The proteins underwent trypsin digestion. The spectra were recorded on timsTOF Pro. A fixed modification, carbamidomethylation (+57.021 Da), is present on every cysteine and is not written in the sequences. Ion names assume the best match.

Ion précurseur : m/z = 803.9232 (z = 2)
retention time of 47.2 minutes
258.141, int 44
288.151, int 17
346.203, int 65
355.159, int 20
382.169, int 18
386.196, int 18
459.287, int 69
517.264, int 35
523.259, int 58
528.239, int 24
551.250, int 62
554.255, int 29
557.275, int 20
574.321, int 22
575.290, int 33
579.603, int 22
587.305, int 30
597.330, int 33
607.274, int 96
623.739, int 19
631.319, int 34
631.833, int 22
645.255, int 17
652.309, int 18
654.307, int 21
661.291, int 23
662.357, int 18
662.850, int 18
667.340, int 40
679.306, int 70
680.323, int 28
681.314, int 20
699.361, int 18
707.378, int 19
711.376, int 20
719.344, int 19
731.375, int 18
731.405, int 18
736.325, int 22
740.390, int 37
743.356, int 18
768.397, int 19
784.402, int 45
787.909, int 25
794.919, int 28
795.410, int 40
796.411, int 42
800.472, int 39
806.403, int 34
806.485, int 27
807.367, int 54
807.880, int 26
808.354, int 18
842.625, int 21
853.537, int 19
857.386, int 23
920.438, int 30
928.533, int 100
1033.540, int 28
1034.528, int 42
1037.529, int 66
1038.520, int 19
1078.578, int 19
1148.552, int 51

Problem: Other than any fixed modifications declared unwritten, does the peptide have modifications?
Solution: No reportable modification.

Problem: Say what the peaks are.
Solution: 346.203 y3, 459.287 y4, 800.472 y7, 928.533 y8, 597.330 y10++, 711.376 y12++, 768.397 y14++, 551.250 b6, 679.306 b7, 807.367 b8, 920.438 b9, 1033.540 b10, 517.264 b10++, 1148.552 b11, 631.319 b12++, 258.141 y2-NH3, 731.375 y13-NH3++, 661.291 b7-H2O, 794.919 p-H2O++, 795.410 p-NH3++

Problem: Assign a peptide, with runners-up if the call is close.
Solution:
1) AGGVEHQQLLDLAQK (99%)

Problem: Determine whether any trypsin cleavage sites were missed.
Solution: None present.

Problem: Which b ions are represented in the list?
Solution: b6, b7, b8, b9, b10, b11 and b12.

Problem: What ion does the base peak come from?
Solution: That peak, m/z 928.533, is y8: the last 8 residues (QLLDLAQK), charge 1+.

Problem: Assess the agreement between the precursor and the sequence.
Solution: The m/z should be 803.9310 in theory, so the error is -9.7 ppm.